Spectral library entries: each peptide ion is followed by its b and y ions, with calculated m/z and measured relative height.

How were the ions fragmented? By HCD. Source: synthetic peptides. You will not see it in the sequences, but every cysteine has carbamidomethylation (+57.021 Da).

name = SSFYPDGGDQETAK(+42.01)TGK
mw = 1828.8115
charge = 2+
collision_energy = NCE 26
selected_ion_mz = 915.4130
idx,mass/charge,norm. int.,ion
1,204.1343,5,y2
2,305.1819,9,y3
3,322.1397,35,b3
4,475.2875,3,y4
5,485.2031,11,b4
6,546.3246,2,y5
7,647.3723,5,y6
8,673.3151,97,y13^2+
9,754.8468,34,y14^2+
10,776.4149,3,y7
11,828.3810,5,y15^2+
12,904.4734,3,y8
13,1019.5004,2,y9
14,1076.5219,4,y10
15,1133.5433,10,y11
16,1248.5702,8,y12
17,1345.6230,100,y13
18,1508.6864,2,y14

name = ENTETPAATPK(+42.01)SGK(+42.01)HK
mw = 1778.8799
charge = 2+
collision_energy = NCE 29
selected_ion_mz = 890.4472
idx,mass/charge,norm. int.,ion
1,147.1128,1,y1
2,244.0928,6,b2
3,284.1717,2,y2
4,345.1405,11,b3
5,474.1831,10,b4
6,511.2987,3,y4
7,575.2308,8,b5
8,598.3307,7,y5
9,603.3355,31,y11^2+
10,653.8593,13,y12^2+
11,743.3206,2,b7
12,768.9045,3,y14^2+
13,814.3577,2,b8
14,865.4890,60,y7
15,915.4054,3,b9
16,966.5367,26,y8
17,1037.5739,20,y9
18,1108.6110,9,y10
19,1205.6637,100,y11
20,1306.7114,19,y12

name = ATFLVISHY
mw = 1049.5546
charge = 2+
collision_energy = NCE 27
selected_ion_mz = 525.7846
idx,mass/charge,norm. int.,ion
1,173.0921,22,b2
2,182.0812,3,y1
3,309.6659,1,y5^2+
4,319.1401,22,y2
5,320.1605,17,b3
6,406.1721,31,y3
7,433.2445,16,b4
8,439.7422,10,y7^2+
9,490.2660,2,y8^2+
10,519.2562,54,y4
11,532.3130,7,b5
12,618.3246,100,y5
13,731.4086,53,y6
14,878.4771,45,y7
15,979.5247,2,y8